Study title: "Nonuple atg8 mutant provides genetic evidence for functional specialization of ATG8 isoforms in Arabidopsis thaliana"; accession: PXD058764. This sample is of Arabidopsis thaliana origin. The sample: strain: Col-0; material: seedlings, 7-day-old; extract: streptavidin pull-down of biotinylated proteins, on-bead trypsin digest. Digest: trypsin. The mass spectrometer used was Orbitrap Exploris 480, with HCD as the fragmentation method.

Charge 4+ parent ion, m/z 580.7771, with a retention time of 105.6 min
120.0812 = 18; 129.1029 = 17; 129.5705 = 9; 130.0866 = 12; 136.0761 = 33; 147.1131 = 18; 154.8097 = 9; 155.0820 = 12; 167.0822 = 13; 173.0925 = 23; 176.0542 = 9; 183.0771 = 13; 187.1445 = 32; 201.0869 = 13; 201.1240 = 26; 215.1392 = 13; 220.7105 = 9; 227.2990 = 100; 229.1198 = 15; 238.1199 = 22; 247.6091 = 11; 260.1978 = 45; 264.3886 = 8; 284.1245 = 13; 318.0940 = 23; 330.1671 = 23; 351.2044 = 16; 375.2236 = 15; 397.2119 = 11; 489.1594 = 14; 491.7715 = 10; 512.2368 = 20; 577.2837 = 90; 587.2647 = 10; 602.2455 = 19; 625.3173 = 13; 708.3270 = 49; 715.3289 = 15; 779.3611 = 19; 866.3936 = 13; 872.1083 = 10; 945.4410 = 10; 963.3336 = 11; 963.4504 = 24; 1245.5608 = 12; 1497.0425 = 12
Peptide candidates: {"EATLDILTTHC(+45.99)IPSAMSDDLK": 0.90}
Modified residues: methylthio (MMTS) blocking on C11; Mass error: -0.2 ppm; Bonds covered: 9 of 20; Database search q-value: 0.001; Neutral mass: 2319.079 Da; Order taken from the database: E1-A2, T3-I12, S17-D18
Interpreted peaks:
m/z 577.2837: y5
m/z 708.3270: y6
m/z 260.1978: y2
m/z 187.1445: internal TL-CO
m/z 201.1240: internal LD-CO
m/z 963.4504: y9
m/z 173.0925: a2
m/z 330.1671: internal TLD
m/z 318.0940: internal SDD
m/z 512.2368: b5-H2O
m/z 779.3611: y7
m/z 147.1131: y1
m/z 129.1029: y1-H2O
m/z 229.1198: internal LD
m/z 375.2236: y3
m/z 489.1594: internal TTHC(+45.99)
m/z 201.0869: b2
m/z 284.1245: b3-H2O
m/z 183.0771: b2-H2O
m/z 625.3173: b6-H2O
m/z 215.1392: internal TL
m/z 866.3936: y8
m/z 130.0866: y1-NH3
m/z 397.2119: b4-H2O
m/z 945.4410: y9-H2O